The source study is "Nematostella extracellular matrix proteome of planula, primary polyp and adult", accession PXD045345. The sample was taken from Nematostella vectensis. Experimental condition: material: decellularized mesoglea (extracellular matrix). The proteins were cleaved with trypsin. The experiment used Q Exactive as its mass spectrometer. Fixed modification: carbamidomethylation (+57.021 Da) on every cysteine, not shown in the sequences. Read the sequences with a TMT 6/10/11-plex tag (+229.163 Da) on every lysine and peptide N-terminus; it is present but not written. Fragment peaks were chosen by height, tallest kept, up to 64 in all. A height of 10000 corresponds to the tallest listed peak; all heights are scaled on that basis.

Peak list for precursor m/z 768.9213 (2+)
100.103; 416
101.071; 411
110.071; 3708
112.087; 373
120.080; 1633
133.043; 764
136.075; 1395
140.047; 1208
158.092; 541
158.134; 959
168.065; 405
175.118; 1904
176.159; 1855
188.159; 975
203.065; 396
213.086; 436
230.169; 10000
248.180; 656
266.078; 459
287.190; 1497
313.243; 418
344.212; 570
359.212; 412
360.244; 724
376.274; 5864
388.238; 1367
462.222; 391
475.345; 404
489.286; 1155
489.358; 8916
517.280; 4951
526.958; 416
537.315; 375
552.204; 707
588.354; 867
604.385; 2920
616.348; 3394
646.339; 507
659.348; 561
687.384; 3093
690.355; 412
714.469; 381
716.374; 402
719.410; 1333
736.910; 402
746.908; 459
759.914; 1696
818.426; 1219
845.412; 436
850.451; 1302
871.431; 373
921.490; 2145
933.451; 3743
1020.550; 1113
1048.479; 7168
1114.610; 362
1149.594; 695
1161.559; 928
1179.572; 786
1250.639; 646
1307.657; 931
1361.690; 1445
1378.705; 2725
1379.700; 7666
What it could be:
- GTEVAMDDIK | near certain, 99%
Modified residues: only the fixed ones
Formula: C60[13C]8H115N13[15N]2O22S
Monoisotopic mass: 1535.8271 Da
Precursor error: +0.6 ppm
Explained intensity: 63%
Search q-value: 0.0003
Residues whose order the peaks leave open: none
Peak annotations:
tag ion	230.17
b1	287.19
a2	360.24
y1	376.27
b2	388.24
a3	489.29
y2	489.36
b3	517.28
a4	588.35
y3	604.39
b4	616.35
b5	687.38
y4	719.41
precursor-H2O 2+	759.91
b6	818.43
y5	850.45
y6	921.49
b7	933.45
y7	1020.55
b8	1048.48
y8	1149.59
b9	1161.56
y9	1250.64